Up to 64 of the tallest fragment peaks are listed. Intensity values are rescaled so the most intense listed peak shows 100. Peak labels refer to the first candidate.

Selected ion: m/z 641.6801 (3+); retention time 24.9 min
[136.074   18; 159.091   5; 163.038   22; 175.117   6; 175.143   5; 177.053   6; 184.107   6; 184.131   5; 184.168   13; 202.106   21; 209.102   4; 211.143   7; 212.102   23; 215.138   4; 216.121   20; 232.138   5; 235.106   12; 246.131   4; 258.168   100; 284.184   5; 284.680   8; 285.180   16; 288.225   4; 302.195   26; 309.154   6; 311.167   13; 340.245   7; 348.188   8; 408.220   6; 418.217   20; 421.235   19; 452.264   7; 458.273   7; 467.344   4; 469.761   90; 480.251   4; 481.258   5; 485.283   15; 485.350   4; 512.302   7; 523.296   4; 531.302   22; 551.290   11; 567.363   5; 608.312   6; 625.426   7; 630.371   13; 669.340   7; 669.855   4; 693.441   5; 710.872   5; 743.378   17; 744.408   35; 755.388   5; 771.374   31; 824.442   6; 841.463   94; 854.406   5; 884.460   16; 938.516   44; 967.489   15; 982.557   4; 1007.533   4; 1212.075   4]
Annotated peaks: 136.074 -> imm. Y; 159.091 -> imm. W; 175.117 -> y1; 184.107 -> internal-PN-CO; 209.102 -> internal-AH; 212.102 -> internal-PN; 215.138 -> internal-LT; 232.138 -> y2; 309.154 -> internal-PPN; 311.167 -> internal-PNV; 408.220 -> internal-PPNV; 418.217 -> y3; 421.235 -> y7^2+; 469.761 -> y8^2+; 480.251 -> b5; 523.296 -> a6; 531.302 -> y4; 551.290 -> b6; 608.312 -> b7; 630.371 -> y5; 743.378 -> a8; 744.408 -> y6; 771.374 -> b8; 824.442 -> y7-NH3; 841.463 -> y7; 884.460 -> b9; 938.516 -> y8; 967.489 -> b10-H2O
Proposed peptide: ISAAHAGYLTPPNVIWGR
Conf.: 99%
Alternatives: none
Mods: none
Molecular formula: C89H135N25O23
Calculated monoisotopic mass: 1922.0163 Da
Mass error: +1.1 ppm
Matched intensity: 58%
Bonds covered: 13 of 17
Measured neutral mass: 1922.018 Da
Termini: one end was not made by the enzyme

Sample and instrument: Three runs acquired in data-dependent mode are present. The proteins had been digested by trypsin. Ions fragmented via HCD.